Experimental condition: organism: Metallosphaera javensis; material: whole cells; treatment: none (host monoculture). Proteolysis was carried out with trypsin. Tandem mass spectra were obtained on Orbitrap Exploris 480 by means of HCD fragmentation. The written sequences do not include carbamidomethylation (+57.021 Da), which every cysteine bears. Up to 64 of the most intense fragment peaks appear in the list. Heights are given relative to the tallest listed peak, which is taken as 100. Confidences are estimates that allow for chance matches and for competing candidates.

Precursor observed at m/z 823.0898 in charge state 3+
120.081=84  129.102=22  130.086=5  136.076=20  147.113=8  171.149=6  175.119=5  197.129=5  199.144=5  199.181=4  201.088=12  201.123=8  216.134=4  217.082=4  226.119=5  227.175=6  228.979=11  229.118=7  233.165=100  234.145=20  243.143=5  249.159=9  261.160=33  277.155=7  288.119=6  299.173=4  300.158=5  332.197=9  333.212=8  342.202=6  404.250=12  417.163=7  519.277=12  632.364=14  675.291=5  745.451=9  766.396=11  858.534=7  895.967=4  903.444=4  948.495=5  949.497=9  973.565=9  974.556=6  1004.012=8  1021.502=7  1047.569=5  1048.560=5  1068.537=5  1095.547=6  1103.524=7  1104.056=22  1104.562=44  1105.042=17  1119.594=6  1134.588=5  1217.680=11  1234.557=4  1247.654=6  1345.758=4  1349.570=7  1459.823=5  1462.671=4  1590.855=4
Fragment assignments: {"233.165": "a2", "120.081": "Imm-F", "1104.562": "y20²⁺ iso1", "261.160": "b2", "1104.056": "y20²⁺", "129.102": "y1-H2O", "234.145": "y2", "632.364": "y6", "404.250": "y4", "201.088": "int. AE", "519.277": "y5", "1217.680": "y11", "973.565": "y9", "332.197": "b3", "745.451": "y7", "1004.012": "y18²⁺", "201.123": "int. DI-CO", "333.212": "y3", "147.113": "y1", "229.118": "int. DI", "858.534": "y8", "417.163": "int. AESE", "1095.547": "y20-NH3²⁺", "288.119": "int. AES", "227.175": "int. II", "342.202": "int. DII", "1459.823": "y13", "300.158": "int. IDA", "1068.537": "y19²⁺", "130.086": "y1-NH3", "243.143": "int. NK", "1590.855": "y14", "199.181": "int. II-CO", "895.967": "y16²⁺", "217.082": "int. ES", "1345.758": "y12", "216.134": "y2-H2O"}
Top hit: FIAESEAEMNKIMDIIIDAVSK
Match confidence: 99%
Lower-ranked matches: n/a
Mods: none
Calculated monoisotopic mass: 2466.2386 Da
Precursor error: +3.6 ppm
Bond coverage: 17 of 21
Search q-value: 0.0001
Measured neutral mass: 2466.248 Da